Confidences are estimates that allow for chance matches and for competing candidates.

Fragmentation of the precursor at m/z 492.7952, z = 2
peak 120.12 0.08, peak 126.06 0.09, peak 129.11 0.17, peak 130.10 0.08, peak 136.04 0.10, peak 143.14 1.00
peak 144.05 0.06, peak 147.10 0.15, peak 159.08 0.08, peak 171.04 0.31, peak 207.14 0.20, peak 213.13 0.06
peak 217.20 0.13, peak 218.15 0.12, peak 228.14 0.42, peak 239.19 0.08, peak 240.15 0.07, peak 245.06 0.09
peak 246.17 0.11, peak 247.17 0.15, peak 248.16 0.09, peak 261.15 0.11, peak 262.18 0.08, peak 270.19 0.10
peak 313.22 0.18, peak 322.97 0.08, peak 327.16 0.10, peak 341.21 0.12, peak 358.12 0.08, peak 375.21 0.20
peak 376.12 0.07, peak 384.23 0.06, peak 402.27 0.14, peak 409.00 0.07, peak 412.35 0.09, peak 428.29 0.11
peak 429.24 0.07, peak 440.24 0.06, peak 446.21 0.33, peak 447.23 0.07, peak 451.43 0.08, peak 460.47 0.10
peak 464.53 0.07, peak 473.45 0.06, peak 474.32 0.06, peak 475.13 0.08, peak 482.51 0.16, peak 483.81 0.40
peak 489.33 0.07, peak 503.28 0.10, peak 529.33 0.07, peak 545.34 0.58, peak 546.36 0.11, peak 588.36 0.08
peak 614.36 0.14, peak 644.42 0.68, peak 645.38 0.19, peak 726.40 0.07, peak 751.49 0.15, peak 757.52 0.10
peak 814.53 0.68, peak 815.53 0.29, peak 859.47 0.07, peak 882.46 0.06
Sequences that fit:
1. GIGLVVANGGK [0.99]
Mods: none
Calculated monoisotopic mass: 983.5764 Da
Error: -0.5 ppm
Bonds covered: 9 of 10
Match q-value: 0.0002
Source protein: Alcohol dehydrogenase, iron-containing (DVU_2405, Q729E6)
Organism: Nitratidesulfovibrio vulgaris
Neutral mass: 983.576 Da
Order taken from the database: none
Labelled peaks: 143.14 [a2]; 814.53 [y9]; 644.42 [y7]; 545.34 [y6]; 228.14 [b3]; 483.81 [prec-H2O++]; 446.21 [y5]; 171.04 [b2]; 815.53 [y9 iso1]; 375.21 [y4]; 645.38 [y7 iso1]; 313.22 [a4]; 129.11 [y1-H2O]; 147.10 [y1]; 341.21 [b4]; 261.15 [y3]; 546.36 [y6 iso1]; 757.52 [y8]; 322.97 [y7++]; 376.12 [y4 iso1]; 447.23 [y5 iso1]; 464.53 [y10++]; 440.24 [b5]

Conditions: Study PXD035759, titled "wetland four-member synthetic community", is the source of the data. Cell pellets lysed in SDS/DTT buffer at 60 °C, TCA/acetone precipitation, filter-aided sample preparation with Trypsin/LysC digestion; 2D-LC-MS/MS, label-free, on an Orbitrap instrument. Recorded for this sample: organism: Ruminiclostridium cellulolyticum + Desulfovibrio vulgaris + Methanospirillum hungatei + Methanosaeta concilii; strain: H10 + Hildenborough + JF-1 + GP6; material: cells (quad-culture cell pellet); medium: modified VM medium with 10 g/L cellulose. Proteins were cut into peptides with trypsin. Note that the data were acquired on LTQ Orbitrap Elite with HCD fragmentation. The fragment scans are low resolution (about ±0.5 m/z).